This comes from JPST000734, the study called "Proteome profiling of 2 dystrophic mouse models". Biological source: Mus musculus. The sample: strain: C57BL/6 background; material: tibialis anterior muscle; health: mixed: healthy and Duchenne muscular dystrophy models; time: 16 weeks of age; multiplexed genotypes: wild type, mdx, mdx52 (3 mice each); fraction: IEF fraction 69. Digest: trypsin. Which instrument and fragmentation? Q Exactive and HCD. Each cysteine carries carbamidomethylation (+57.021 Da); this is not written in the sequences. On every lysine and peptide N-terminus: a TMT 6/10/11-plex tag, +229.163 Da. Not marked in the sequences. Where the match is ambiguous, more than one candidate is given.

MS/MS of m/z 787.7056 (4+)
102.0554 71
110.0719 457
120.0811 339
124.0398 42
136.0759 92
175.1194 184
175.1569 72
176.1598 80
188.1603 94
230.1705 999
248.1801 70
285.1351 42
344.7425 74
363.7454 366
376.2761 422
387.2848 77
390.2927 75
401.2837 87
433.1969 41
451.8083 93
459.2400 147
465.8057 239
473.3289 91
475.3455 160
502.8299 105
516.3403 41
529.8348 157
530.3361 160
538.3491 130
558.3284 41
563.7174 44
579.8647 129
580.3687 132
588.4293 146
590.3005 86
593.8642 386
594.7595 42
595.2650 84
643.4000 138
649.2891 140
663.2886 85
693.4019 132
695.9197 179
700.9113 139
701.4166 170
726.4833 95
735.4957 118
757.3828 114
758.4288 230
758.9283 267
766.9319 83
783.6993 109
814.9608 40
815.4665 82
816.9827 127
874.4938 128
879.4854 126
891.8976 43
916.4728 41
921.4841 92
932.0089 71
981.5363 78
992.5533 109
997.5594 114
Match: TKLEQQVDDLEGSLEQE(+14.02)KK
Estimated confidence: 75%
Competing matches: TKLEQQVDDLEGSLE(+14.02)QEKK (prob. 15%); other (prob. 10%)
Measured neutral mass: 3146.793 Da
Assignments (first sequence): 102.06 is imm. E; 230.17 is intact tag; 344.74 is b2^2; 376.28 is y1; 401.28 is b3^2; 465.81 is b4^2; 502.83 is y4^2; 529.83 is b5^2; 530.34 is b5^2 isotope; 593.86 is b6^2; 643.40 is b7^2; 695.92 is y8^2; 700.91 is b8^2; 701.42 is b8^2 isotope; 758.43 is b9^2; 758.93 is b9^2 isotope; 814.96 is b10^2; 816.98 is y10^2; 874.49 is y11^2; 879.49 is b11^2; 932.01 is y12^2; 981.54 is y13^2